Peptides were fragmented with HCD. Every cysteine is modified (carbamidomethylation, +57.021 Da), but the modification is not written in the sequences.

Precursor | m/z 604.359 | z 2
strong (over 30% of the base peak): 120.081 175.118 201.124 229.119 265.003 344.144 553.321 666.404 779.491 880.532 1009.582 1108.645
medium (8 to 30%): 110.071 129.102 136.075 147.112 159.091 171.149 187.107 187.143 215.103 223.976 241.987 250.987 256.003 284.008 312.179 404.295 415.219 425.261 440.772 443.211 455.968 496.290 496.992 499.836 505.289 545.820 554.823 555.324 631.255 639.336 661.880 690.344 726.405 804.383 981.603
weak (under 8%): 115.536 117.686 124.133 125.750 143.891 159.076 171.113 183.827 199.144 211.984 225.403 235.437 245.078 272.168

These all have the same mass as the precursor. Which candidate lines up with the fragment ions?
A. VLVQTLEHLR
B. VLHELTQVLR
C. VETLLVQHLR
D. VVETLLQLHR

Which one? D, VVETLLQLHR.

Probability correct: 99%
Ion assignments:
ion	m/z
y1	175.118
y2	312.179
y3	425.261
y4	553.321
y5	666.404
y6	779.491
y7	880.532
y7++	440.772
y8	1009.582
y8++	505.289
y9	1108.645
y9++	554.823
b2	199.144
y8-H2O++	496.290
y9-H2O++	545.820
a2	171.149
VE-CO internal	201.124
VE internal	229.119
immonium H	110.071
y9++ iso1	555.324